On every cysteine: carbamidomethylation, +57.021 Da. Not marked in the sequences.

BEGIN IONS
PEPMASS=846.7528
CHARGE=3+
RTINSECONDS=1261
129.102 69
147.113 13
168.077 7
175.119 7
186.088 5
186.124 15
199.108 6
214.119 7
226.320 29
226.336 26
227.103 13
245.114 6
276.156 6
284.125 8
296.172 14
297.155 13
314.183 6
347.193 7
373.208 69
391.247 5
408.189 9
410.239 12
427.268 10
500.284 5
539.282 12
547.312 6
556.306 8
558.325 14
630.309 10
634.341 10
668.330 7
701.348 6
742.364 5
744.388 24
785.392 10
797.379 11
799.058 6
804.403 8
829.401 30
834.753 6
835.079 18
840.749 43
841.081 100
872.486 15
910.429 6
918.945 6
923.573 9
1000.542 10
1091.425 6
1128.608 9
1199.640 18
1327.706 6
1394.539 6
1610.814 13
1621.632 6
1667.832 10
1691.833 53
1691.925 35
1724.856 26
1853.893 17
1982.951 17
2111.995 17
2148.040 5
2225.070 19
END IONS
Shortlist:
1) QGKLEEEGGPGEQAQQKGEGKPEK, 99%
Elemental formula: C105H172N32O41
Monoisotopic mass: 2537.2358 Da
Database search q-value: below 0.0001
Taxon: Rattus norvegicus
Precursor neutral mass: 2537.237 Da
Order not shown by the fragments: Q1-G2, P10-E12, G18-E19, G20-K21
Annotation: precursor-NH3+++ 841.081, y1-H2O+ 129.102, y3+ 373.208, precursor-H2O+++ 840.749, y17+ 1724.856, y7+ 744.388, y21+ 2225.070, y11+ 1199.640, y18+ 1853.893, y20+ 2111.995, y19+ 1982.951, int(GK) 186.124, y8+ 872.486, y5+ 558.325, b3-H2O+ 296.172, b3-NH3+ 297.155, int(PE) 227.103, y15+ 1610.814, y1+ 147.113, b4-NH3+ 410.239, b5-NH3+ 539.282, y9+ 1000.542, y16+ 1667.832, b4+ 427.268, y10+ 1128.608, b5+ 556.306, int(PGE) 284.125, b6-NH3+ 668.330, b2-H2O+ 168.077, b3+ 314.183, y18-NH3++ 918.945, int(PE-CO) 199.108, b9-H2O+ 910.429, y12+ 1327.706, y2+ 276.156, b21-H2O+ 2148.040, y21+++ 742.364, b2+ 186.088

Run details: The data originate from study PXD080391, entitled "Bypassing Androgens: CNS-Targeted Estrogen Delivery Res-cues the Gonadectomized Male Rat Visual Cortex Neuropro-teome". Source organism: Rattus norvegicus. The proteins had been digested by trypsin. Spectra were acquired on Orbitrap Exploris 480.